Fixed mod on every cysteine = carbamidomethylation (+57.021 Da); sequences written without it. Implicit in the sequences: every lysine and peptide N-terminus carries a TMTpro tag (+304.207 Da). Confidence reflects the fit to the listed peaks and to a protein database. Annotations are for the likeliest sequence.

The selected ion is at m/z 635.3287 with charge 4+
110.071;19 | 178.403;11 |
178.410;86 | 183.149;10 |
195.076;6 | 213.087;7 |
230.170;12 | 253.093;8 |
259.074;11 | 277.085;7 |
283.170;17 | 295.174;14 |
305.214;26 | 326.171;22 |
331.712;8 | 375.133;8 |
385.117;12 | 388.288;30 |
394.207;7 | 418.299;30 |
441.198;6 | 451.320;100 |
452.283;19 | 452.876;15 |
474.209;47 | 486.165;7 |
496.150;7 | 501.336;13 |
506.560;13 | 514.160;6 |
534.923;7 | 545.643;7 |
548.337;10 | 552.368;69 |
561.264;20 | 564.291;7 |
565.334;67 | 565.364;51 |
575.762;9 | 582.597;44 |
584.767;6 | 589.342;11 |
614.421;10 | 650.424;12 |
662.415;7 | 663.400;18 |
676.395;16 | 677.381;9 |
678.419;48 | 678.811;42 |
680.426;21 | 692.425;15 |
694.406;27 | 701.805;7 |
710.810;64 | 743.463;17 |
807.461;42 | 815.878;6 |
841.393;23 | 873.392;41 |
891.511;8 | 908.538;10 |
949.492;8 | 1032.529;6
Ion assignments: {"H immonium": 110.071, "int(DP)": 213.087, "int(HD)": 253.093, "b2++": 295.174, "tag ion": 305.214, "int(DPI)": 326.171, "y3-H2O++": 331.712, "int(DPID)": 441.198, "y1": 451.320, "b1": 452.283, "b9+++": 474.209, "b10+++": 506.560, "y2": 552.368, "b7-H2O++": 575.762, "b12+++": 582.597, "b7++": 584.767, "b2": 589.342, "y3-H2O": 662.415, "y3-NH3": 663.400, "y3": 680.426, "b9-H2O++": 701.805, "b9++": 710.810, "b11++": 815.878, "b12++": 873.392, "y5-NH3": 891.511, "y5": 908.538}
Sequence: FHM(+15.99)DSETHDPIDLQTK - almost certain, 99%
Chemical formula: C98[13C]14H174N24[15N]4O36S | Bond coverage: 10 of 15 | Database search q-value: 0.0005 | Protein: Exosome complex exonuclease RRP44 (DIS3, Q9Y2L1) | Protein's organism: Homo sapiens | Precursor neutral mass: 2537.286 Da | Residues whose order the peaks leave open: M3-T7, H8-D9

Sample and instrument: The analysed material came from Homo sapiens. Recorded for this sample: strain: HCT116; material: cell lysate; extract: soluble fraction after 48-58 °C heat gradient; multiplexed treatments: water control, O-acetyl-ADP-ribose, ADP-ribose, nicotinamide, NAD, AMP (1 mM each). The proteins were cleaved with trypsin. Recorded with HCD fragmentation (instrument: Orbitrap Fusion Lumos).